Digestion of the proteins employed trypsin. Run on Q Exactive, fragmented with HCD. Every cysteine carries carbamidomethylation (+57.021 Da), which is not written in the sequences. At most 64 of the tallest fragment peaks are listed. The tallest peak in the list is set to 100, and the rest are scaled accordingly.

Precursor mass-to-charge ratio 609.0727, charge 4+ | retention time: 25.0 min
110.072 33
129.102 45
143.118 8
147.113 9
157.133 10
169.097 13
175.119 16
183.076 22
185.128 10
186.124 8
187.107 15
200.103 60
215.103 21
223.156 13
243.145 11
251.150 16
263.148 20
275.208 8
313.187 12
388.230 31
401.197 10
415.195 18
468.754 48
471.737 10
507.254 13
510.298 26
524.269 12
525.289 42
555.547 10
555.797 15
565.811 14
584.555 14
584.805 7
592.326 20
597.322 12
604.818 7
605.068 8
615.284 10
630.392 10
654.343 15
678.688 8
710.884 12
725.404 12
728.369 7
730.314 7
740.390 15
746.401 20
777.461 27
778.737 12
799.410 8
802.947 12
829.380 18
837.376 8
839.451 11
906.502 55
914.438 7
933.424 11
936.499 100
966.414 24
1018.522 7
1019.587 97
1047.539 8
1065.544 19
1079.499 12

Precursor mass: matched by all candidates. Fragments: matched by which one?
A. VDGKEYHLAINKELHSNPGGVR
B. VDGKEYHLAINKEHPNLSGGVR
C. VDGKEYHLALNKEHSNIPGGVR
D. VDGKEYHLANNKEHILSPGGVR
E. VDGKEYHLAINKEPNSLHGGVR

VDGKEYHLAINKEPNSLHGGVR, option E. Matches (b and y ions) = 19 for A, 18 for B, 19 for C, 14 for D and 22 for E.

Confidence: 99%
Fragment assignments:
m/z 110.072: immonium H
m/z 157.133: int(LA-CO)
m/z 175.119: y1
m/z 185.128: int(LA)
m/z 186.124: int(GK)
m/z 187.107: a2
m/z 215.103: b2
m/z 223.156: int(HL-CO)
m/z 243.145: int(NK)
m/z 251.150: int(HL)
m/z 263.148: y5^2
m/z 388.230: y4
m/z 415.195: b7^2
m/z 468.754: y9^2
m/z 471.737: b8^2
m/z 507.254: b9^2
m/z 524.269: y10-H2O^2
m/z 525.289: y5
m/z 555.547: y20^4
m/z 555.797: y20^4 iso1
m/z 597.322: y11^2
m/z 604.818: precursor-NH3^4
m/z 605.068: precursor-NH3^4 iso1
m/z 654.343: y12^2
m/z 678.688: y18^3
m/z 710.884: y13^2
m/z 725.404: y7
m/z 740.390: y20^3
m/z 746.401: y14^2
m/z 778.737: y21^3
m/z 802.947: y15^2
m/z 829.380: b7
m/z 839.451: y8
m/z 936.499: y9
m/z 1047.539: y10-H2O
m/z 1065.544: y10